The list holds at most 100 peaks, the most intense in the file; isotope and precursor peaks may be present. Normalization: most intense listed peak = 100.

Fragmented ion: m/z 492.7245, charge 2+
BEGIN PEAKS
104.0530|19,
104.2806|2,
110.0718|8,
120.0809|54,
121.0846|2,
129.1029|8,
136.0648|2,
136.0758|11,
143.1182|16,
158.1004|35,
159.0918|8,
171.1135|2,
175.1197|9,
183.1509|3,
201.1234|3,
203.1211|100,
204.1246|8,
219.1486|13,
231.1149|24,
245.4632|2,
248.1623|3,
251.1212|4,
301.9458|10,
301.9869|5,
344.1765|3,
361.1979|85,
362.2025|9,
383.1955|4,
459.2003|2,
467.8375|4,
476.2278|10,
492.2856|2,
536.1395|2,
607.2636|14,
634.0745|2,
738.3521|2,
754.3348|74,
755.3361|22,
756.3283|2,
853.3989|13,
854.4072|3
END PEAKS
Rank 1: MVFMDWR, probability 99%
Molecular formula: C45H65N11O10S2; Precursor error: -1.3 ppm; Bonds covered: 6 of 6; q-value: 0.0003; Observed mass: 983.434 Da; Order not fixed by the main ion series: none
Explained peaks: imm(M) (104.0530) | imm(F) (120.0809) | imm(F) isotope (121.0846) | imm(W) (159.0918) | y1 (175.1197) | a2 (203.1211) | a2 isotope (204.1246) | b2 (231.1149) | y2-NH3 (344.1765) | y2 (361.1979) | y2 isotope (362.2025) | y3-NH3 (459.2003) | y3 (476.2278) | y4 (607.2636) | y5 (754.3348) | y5 isotope (755.3361) | y6 (853.3989) | y6 isotope (854.4072)

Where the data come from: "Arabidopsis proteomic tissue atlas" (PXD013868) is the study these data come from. The sample derives from Arabidopsis thaliana. The sample: strain: Columbia-0; genotype: wild type. The digest was prepared with trypsin. MS2 spectra: HCD, acquired on Q Exactive HF.